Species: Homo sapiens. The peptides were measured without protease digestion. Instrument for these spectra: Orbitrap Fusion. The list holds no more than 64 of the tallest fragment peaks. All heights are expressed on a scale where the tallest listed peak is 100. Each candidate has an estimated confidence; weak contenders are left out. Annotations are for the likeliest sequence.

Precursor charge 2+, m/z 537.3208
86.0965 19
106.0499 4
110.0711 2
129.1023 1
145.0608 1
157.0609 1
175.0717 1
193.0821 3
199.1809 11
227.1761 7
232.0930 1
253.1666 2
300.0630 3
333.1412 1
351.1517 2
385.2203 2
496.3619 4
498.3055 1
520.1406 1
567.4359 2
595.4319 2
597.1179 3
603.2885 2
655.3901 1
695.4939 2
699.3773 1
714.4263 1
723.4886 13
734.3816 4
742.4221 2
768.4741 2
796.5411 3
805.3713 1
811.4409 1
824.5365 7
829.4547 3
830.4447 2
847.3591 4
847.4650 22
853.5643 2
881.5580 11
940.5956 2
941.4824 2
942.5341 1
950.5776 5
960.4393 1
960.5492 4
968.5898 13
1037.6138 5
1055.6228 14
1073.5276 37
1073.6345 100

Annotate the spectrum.
106.05 y1+ +S
193.08 y2+ +S
351.15 y4+ +TG
734.38 y7+ +RVQ
847.47 y8+ +L
960.55 y9+ +L
227.18 b2+ +LL
496.36 b4+ +LR
595.43 b5+ +V
723.49 b6+ +Q
824.54 b7+ +T
881.56 b8+ +G
968.59 b9+ +S
175.07 y2-H2O+
232.09 y3-H2O+
333.14 y4-H2O+
829.45 y8-H2O+
830.44 y8-NH3+
942.53 y9-H2O+
950.58 b9-H2O+
199.18 a2+
567.44 a5+
695.49 a6+
796.54 a7+
853.56 a8+
940.60 a9+
1073.63 prec+
145.06 int GS
86.10 immonium L/I

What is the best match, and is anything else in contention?
LLLRVQTGSS
ID confidence: firm, 99%